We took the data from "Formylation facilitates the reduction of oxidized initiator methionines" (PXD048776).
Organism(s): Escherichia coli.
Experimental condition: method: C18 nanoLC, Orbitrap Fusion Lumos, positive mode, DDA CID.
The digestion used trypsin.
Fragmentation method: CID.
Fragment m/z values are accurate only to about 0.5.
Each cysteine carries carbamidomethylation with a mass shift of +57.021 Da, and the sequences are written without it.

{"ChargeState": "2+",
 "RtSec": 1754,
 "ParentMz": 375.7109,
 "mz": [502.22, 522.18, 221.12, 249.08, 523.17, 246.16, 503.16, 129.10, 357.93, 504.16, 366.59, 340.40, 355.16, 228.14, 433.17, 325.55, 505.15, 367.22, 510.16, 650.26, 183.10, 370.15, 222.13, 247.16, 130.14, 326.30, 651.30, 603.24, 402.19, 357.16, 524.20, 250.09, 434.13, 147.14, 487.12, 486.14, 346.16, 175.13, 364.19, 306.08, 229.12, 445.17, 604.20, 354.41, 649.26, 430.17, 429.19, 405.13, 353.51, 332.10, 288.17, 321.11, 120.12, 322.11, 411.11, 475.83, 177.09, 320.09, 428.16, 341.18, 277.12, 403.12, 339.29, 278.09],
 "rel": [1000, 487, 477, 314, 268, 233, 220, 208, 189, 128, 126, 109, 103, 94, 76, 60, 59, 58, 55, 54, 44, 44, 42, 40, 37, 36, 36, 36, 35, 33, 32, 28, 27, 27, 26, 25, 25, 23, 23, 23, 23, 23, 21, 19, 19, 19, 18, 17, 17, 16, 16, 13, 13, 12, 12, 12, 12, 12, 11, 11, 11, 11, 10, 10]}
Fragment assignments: 147.14 (y1 +K), 346.16 (y3 +QA), 445.17 (y4 +V), 502.22 (y5 +G), 249.08 (b2 +TF), 306.08 (b3 +G), 129.10 (y1-H2O), 221.12 (a2), 366.59 (parent-H2O(2+)), 503.16 (y5 iso1)
Best hit: TFGVQAK, probability 90%
Mods: none
Molecular formula: C34H55N9O10
Precursor error: +0.1 ppm
Intensity explained: 46%
Bond coverage: 4 of 6
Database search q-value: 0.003
Protein: Adenosine deaminase (add, Q8X661)
Organism: Escherichia coli